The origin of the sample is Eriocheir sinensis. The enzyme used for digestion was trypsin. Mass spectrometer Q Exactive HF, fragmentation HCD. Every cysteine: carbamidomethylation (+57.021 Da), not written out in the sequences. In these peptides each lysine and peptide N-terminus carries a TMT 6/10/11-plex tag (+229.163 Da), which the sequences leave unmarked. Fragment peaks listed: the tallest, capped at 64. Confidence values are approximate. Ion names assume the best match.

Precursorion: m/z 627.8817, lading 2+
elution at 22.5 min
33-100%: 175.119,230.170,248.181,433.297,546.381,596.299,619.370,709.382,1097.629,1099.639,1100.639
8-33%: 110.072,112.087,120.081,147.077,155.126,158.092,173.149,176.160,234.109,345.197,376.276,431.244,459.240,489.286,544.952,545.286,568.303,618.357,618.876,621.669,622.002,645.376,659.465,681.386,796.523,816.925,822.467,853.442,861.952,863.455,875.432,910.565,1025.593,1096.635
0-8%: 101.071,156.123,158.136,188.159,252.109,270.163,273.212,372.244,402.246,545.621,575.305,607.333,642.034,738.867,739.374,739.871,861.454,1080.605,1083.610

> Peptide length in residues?
Its length is 7 residues.

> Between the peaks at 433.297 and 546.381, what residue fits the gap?
A gap of 113.084 fits leucine or isoleucine (L/I), residue mass 113.084.

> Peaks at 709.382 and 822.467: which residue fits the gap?
The match is leucine or isoleucine (L/I): gap 113.085, residue mass 113.084.

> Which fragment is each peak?
y3	546.381
tag ion	230.170
b3	596.299
y2	433.297
b4	709.382
prec-NH3²⁺	619.370
y4	659.465
b2	459.240
b1	345.197
b5	822.467
immonium H	110.072
a3	568.303
y1	376.276
prec-H2O²⁺	618.876
a4	681.386
y6	910.565
y5	796.523
a2	431.244

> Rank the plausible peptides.
DNHILGK (confidence 0.99)

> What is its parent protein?
Heat shock protein 70 cognate 3 (HSC70-3, A0A158SHM1), residues 474 to 480 (other genes whose proteins hold it: 1).

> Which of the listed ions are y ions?
y1, y2, y3, y4, y5 and y6.

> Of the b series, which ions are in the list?
b1, b2, b3, b4 and b5.